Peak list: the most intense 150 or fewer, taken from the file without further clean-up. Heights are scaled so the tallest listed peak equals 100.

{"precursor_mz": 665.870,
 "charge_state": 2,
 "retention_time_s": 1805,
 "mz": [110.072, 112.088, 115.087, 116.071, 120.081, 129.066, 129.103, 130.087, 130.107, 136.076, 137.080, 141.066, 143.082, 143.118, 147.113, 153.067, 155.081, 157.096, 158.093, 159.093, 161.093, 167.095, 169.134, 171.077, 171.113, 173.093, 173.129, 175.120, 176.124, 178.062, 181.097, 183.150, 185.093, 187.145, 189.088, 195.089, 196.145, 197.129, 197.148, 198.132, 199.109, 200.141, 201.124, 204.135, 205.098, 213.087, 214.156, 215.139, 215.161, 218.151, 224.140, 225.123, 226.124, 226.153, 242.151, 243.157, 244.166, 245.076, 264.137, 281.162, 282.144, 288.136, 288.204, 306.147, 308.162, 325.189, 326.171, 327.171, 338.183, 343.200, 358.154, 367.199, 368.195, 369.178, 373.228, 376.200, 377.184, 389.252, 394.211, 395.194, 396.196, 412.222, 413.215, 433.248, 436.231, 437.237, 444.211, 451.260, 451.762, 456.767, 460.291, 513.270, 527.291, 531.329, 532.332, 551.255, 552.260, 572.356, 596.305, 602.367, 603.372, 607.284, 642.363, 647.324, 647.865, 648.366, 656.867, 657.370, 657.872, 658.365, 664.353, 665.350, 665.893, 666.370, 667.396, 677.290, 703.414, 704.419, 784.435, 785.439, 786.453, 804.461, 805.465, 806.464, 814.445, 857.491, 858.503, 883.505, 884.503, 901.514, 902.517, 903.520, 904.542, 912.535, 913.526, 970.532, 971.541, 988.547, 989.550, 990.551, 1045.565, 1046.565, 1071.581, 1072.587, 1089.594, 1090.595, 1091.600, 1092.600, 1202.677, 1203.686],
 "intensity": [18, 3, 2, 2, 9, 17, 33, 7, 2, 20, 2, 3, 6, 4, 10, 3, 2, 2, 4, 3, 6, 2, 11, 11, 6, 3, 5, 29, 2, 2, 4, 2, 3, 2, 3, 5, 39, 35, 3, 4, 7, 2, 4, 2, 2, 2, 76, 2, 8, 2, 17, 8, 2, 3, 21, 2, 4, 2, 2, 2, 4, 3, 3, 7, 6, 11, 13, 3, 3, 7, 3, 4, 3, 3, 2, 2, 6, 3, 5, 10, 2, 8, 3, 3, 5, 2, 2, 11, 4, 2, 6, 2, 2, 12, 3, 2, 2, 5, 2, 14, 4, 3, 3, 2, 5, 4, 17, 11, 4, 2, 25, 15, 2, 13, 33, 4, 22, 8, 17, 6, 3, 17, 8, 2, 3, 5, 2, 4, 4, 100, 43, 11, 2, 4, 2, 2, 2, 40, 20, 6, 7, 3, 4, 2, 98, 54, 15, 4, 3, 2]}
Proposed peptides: {"QITSPTTAAATLR": "99%"}
Formula: C56H99N17O20; Monoisotopic mass: 1329.7252 Da; Residues whose order the peaks leave open: none
Annotated peaks:
| m/z | ion |
|---|---|
| 901.514 | y9 |
| 1089.594 | y11 |
| 214.156 | a2 |
| 1090.595 | y11 13C |
| 902.517 | y9 13C |
| 988.547 | y10 |
| 197.129 | internal-IT-H2O |
| 175.120 | y1 |
| 703.414 | y7 |
| 242.151 | b2 |
| 989.550 | y10 13C |
| 804.461 | y8 |
| 656.867 | precursor-H2O++ |
| 224.140 | b2-H2O |
| 1091.600 | y11 13C2 |
| 602.367 | y6 |
| 326.171 | b3-NH3 |
| 531.329 | y5 |
| 903.520 | y9 13C2 |
| 451.260 | y9++ |
| 657.370 | precursor-H2O++ 13C |
| 171.077 | internal-TS-H2O |
| 325.189 | b3-H2O |
| 704.419 | y7 13C |
| 805.465 | y8 13C |
| 225.123 | b2-NH3 |
| 412.222 | b4-H2O |
| 215.161 | a2 13C |
| 343.200 | b3 |
| 199.109 | internal-PT |
| 990.551 | y10 13C2 |
| 171.113 | internal-PT-CO |
| 161.093 | internal-TS-CO |
| 143.082 | internal-AA |
| 460.291 | y4 |
| 657.872 | precursor-H2O++ 13C2 |
| 1071.581 | y11-H2O |
| 158.093 | y1-NH3 |
| 883.505 | y9-H2O |
| 884.503 | y9-H2O 13C |
| 603.372 | y6 13C |
| 1092.600 | y11 13C3 |
| 181.097 | internal-PT-H2O |
| 451.762 | y9++ 13C |
| 198.132 | internal-IT-H2O 13C |
| 185.093 | internal-SP |
| 389.252 | y3 |
| 288.204 | y2 |
| 1202.677 | y12 |
| 532.332 | y5 13C |
| 327.171 | b3-NH3 13C |
| 173.093 | internal-TA |
| 189.088 | internal-TS |
| 786.453 | y8-H2O |
| 112.088 | imm R-NH3 |
| 1072.587 | y11-H2O 13C |
| 226.124 | b2-NH3 13C |
| 806.464 | y8 13C2 |
| 215.139 | internal-IT |
| 157.096 | internal-SP-CO |
| 243.157 | b2 13C |
| 187.145 | internal-IT-CO |
| 115.087 | internal-AA-CO |
| 970.532 | y10-H2O |
| 176.124 | y1 13C |
| 155.081 | internal-TA-H2O |
| 1203.686 | y12 13C |
| 971.541 | y10-H2O 13C |
| 513.270 | internal-PTTAAA |

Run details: Proteins were cut into peptides with trypsin. Note that fragmentation was by HCD.